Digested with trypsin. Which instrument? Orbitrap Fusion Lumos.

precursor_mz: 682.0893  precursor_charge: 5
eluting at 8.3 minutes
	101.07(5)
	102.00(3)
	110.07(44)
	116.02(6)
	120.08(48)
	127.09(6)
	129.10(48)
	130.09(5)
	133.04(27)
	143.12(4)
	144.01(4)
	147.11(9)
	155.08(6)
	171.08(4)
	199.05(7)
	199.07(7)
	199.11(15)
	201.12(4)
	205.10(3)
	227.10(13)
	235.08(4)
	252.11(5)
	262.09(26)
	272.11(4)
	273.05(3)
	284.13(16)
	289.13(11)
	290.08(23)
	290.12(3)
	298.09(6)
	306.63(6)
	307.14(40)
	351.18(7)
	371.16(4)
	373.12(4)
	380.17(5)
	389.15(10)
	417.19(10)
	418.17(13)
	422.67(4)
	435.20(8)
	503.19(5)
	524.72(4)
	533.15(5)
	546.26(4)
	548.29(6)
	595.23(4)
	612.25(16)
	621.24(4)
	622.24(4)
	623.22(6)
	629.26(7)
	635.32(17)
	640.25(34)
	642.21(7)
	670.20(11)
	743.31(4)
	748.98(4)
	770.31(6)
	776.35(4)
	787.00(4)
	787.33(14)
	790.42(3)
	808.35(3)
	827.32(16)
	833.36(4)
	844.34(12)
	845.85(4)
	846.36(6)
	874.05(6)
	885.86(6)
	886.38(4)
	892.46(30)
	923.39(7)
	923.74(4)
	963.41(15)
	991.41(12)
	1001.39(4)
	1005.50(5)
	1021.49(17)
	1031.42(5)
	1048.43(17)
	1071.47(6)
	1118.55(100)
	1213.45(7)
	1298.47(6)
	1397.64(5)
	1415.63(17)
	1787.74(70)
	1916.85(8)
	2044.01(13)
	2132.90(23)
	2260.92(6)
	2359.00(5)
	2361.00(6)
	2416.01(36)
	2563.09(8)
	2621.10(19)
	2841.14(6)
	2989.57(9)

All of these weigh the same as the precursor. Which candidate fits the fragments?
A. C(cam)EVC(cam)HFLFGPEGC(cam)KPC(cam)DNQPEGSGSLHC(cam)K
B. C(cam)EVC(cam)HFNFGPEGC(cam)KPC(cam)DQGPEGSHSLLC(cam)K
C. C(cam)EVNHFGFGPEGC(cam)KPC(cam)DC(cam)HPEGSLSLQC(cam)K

Chosen: C (C(cam)EVNHFGFGPEGC(cam)KPC(cam)DC(cam)HPEGSLSLQC(cam)K). For the b and y ions, the match counts are 6 for A, 4 for B and 27 for C.

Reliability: 0.99
Ion assignments: y10 at 1118.55 | y15 at 1787.74 | imm(F) at 120.08 | y1-H2O at 129.10 | imm(H) at 110.07 | y2 at 307.14 | y21 at 2416.01 | b5 at 640.25 | y8 at 892.46 | a1 at 133.04 | a2 at 262.09 | b2 at 290.08 | y18 at 2132.90 | y5 at 635.32 | y9 at 1021.49 | b9 at 1048.43 | y12 at 1415.63 | int(GPE) at 284.13 | a5 at 612.25 | b7-NH3 at 827.32 | int(PE-CO) at 199.11 | a8 at 963.41 | b6 at 787.33 | y3-NH3 at 418.17 | int(PE) at 227.10 | b8 at 991.41 | b7 at 844.34 | int(PC(cam)DC(cam)H) at 670.20 | y2-H2O at 289.13 | b3 at 389.15 | y3-H2O at 417.19 | y1 at 147.11 | y3 at 435.20 | y22 at 2563.09 | b11-NH3++ at 629.26 | y23+++ at 874.05 | y4 at 548.29 | b5-NH3 at 623.22 | b25-H2O at 2841.14 | y14++ iso1 at 846.36 | int(GP-CO) at 127.09 | y15-NH3++ at 885.86 | int(GP) at 155.08 | int(NH) at 252.11 | y1-NH3 at 130.09 | b4 at 503.19 | imm(Q) at 101.07 | y12-H2O at 1397.64 | b9-NH3 at 1031.42 | int(PC(cam)DC(cam)) at 533.15 | y20 at 2359.00 | int(PEGS) at 371.16 | int(SL) at 201.12 | y20+++ at 787.00 | b5-H2O at 622.24 | int(PC(cam)D) at 373.12 | b9++ at 524.72 | y14++ at 845.85 | b7++ at 422.67 | int(FG) at 205.10 | y2-NH3 at 290.12